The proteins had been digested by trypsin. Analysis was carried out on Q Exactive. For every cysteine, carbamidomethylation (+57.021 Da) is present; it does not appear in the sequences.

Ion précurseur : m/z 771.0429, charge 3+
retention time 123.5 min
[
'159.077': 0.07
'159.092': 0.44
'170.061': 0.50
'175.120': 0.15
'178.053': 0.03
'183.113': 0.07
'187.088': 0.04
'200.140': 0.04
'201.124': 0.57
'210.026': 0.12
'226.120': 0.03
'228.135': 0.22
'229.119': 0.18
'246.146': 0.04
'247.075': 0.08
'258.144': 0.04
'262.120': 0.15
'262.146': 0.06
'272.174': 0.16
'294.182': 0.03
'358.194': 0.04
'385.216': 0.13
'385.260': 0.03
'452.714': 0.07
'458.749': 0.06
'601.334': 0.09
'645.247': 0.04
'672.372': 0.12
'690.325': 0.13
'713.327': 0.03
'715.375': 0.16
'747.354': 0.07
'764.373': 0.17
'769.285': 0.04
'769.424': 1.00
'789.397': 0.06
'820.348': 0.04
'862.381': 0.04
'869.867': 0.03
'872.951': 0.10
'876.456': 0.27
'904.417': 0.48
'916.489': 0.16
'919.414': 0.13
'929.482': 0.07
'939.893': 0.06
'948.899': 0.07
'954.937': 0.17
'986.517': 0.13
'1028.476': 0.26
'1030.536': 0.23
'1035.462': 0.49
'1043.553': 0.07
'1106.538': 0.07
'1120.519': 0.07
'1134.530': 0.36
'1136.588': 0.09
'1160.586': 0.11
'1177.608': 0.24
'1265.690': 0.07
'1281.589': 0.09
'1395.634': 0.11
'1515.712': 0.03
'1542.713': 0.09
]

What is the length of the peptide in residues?
Peptide length = 20 residues.

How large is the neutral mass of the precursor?
Result 2310.107 Da; calc: (m/z − 1.00728) × 3.

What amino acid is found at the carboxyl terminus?
Arginine [R].

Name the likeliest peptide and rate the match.
RFEAGEVDMVFNFPASELPR
Match confidence: 99%
Next best: nothing close

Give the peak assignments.
769.424	y7
201.124	internal EV-CO
1035.462	b9
904.417	b8
1134.530	b10
1177.608	y10
1030.536	y9
229.119	internal EV
954.937	b17-H2O^2
272.174	y2
916.489	y8
262.120	internal FN
175.120	y1
385.216	y7^2
690.325	b6
672.372	y6
1395.634	b12
1160.586	y10-NH3
601.334	y5
1542.713	b13
1281.589	b11
247.075	internal DM
452.714	b8^2
1106.538	a10
159.077	internal AS
789.397	b7
458.749	y8^2
385.260	y3